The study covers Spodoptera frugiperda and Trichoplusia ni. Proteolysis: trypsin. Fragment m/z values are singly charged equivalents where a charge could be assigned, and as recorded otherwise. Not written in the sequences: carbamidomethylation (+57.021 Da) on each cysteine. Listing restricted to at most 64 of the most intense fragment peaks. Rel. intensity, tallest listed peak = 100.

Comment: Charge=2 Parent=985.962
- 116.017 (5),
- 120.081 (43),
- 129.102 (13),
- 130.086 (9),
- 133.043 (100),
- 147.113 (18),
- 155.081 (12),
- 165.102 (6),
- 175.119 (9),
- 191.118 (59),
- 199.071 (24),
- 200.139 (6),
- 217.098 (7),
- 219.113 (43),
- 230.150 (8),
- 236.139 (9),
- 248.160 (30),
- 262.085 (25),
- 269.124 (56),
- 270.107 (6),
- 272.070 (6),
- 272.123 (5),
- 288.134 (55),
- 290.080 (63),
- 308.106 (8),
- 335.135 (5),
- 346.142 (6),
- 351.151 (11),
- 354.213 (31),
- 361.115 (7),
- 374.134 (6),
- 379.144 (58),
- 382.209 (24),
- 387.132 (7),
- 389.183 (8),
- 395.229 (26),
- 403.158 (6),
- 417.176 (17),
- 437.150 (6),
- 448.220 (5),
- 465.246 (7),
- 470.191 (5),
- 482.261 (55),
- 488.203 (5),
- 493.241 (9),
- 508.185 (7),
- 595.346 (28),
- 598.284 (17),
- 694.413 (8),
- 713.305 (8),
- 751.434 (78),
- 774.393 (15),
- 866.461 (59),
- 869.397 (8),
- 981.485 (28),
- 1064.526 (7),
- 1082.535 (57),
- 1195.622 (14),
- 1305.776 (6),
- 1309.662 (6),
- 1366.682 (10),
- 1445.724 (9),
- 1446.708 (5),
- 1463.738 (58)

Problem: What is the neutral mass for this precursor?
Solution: 1969.909 Da. Working: subtract the proton mass 1.00728 from the m/z, then multiply by 2.

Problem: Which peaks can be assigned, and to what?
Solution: 147.11: y1, 248.16: y2, 395.23: y3, 482.26: y4, 595.35: y5, 694.41: y6, 751.43: y7, 866.46: y8, 981.49: y9, 1082.54: y10, 1195.62: y11, 1309.66: y12, 1366.68: y13, 1463.74: y14, 219.11: b2, 379.14: b3, 508.19: b4, 129.10: y1-H2O, 130.09: y1-NH3, 230.15: y2-H2O, 1064.53: y10-H2O, 1445.72: y14-H2O, 1446.71: y14-NH3, 191.12: a2, 351.15: a3, 155.08: internal PG, 262.09: internal CE-CO, 269.12: internal PGN, 272.07: internal CE-H2O, 272.12: internal N[Deamidated]GV, 290.08: internal CE, 308.11: internal FC, 382.21: internal PGNI, 387.13: internal CEP, 437.15: internal FCE, 598.28: internal PGNITD, 120.08: imm. F, 133.04: imm. C(cam)

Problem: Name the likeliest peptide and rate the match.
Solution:
- AFCEPGNITDN[Deamidated]GVLSFTK	firm, 99%

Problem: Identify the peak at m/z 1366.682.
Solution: m/z 1366.682 = y13; the last 13 residues (GNITDNGVLSFTK), charge 1+.

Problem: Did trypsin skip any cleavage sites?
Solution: None were missed.

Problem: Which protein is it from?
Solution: Tyrosine--tRNA ligase (LOC126913064, A0A2H1V1Y3, Spodoptera frugiperda), residues 245 to 262.

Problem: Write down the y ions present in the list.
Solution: y1, y2, y3, y4, y5, y6, y7, y8, y9, y10, y11, y12, y13 and y14.